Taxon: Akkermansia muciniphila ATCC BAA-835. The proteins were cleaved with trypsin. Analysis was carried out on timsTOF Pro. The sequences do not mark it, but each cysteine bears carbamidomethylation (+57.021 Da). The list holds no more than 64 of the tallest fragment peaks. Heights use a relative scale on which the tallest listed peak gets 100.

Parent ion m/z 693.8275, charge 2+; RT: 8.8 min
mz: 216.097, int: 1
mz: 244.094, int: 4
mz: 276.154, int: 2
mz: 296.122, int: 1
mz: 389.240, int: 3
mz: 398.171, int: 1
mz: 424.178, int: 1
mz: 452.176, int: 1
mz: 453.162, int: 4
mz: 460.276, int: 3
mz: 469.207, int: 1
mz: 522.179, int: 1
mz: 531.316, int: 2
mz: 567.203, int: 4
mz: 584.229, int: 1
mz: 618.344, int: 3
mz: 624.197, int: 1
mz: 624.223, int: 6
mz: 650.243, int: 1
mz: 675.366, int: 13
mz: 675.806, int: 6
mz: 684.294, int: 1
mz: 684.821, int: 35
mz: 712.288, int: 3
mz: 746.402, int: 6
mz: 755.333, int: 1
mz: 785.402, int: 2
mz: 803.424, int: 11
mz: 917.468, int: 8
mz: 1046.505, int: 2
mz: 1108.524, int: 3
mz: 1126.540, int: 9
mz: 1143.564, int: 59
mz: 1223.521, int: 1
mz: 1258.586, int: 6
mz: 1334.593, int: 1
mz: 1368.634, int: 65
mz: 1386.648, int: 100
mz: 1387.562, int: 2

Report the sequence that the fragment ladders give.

The precursor has m/z 693.8275 and charge 2+, which gives a neutral mass of 1385.640 Da.

Starting from water plus a proton (19.018), the y series reads from the C-terminus:
y2 276.154: +257.136 = possibly A + W, or E + K, or R + T
y3 389.240: +113.086 = L/I
y4 460.276: +71.036 = A
y5 531.316: +71.040 = A
y6 618.344: +87.028 = S
y7 675.366: +57.022 = G
y8 746.402: +71.036 = A
y9 803.424: +57.022 = G
y10 917.468: +114.044 = N
y11 1046.505: +129.037 = E
y12 1143.564: +97.059 = P
y13 1258.586: +115.022 = D
Last y ion to MH+: 128.06 = Q

b ions, from the N-terminus, starting at a proton (1.007):
b2 244.094: +243.087 = possibly D + Q, or E + N, or G + W
b(n) 584.229: +340.135 = an unread stretch
b(n) 712.288: +128.059 = possibly Q, or A + G

Sequence with mass gaps: QDPENGAGSAAL{257.136}. L is written for L/I.

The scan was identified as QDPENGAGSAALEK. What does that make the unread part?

EK weighs 257.138, for the gap of 257.136.
The peptide's calculated mass is 1385.642 Da.

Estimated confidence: 0.99
Peak identities: 276.154 y2; 389.240 y3; 460.276 y4; 531.316 y5; 618.344 y6; 675.366 y7; 746.402 y8; 803.424 y9; 917.468 y10; 1046.505 y11; 1143.564 y12; 1258.586 y13; 244.094 b2; 584.229 b5; 712.288 b7; 1126.540 y12-NH3; 452.176 b4-H2O; 453.162 b4-NH3; 567.203 b5-NH3; 624.223 b6-NH3; 1223.521 b13-NH3; 216.097 a2; 684.294 a7; 684.821 p-H2O++; 1386.648 p; 469.207 int(PENGA)